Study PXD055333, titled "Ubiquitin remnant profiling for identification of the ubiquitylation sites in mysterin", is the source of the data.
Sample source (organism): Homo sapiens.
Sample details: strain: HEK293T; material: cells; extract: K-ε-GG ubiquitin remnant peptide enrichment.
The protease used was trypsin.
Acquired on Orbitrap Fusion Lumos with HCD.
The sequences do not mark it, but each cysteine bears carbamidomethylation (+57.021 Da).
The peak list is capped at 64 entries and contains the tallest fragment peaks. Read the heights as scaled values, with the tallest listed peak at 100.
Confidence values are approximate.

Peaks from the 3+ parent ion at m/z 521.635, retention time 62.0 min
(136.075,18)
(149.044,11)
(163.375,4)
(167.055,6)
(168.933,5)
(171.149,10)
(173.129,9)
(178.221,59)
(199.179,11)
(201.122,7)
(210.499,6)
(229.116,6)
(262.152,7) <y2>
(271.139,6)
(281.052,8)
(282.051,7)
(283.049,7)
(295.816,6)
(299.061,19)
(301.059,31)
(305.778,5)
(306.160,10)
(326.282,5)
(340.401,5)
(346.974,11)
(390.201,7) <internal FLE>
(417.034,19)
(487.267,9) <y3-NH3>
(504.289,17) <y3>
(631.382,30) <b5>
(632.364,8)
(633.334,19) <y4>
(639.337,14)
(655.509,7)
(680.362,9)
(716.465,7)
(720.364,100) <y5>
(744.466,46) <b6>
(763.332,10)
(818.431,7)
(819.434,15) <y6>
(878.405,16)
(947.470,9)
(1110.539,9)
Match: KLFLEIVSEK[GG]SR
Estimated probability: 99%
Mods: a diglycine remnant of ubiquitin on K10
Monoisotopic mass: 1561.8828 Da
Explained intensity: 39%
Bonds covered: 6 of 11
Protein match: Monoacylglycerol lipase ABHD6 (ABHD6, Q9BV23)
Location: 245-256
Taxon: Homo sapiens
Neutral mass: 1561.883 Da
Residues the ladder does not order: K1-E5, S11-R12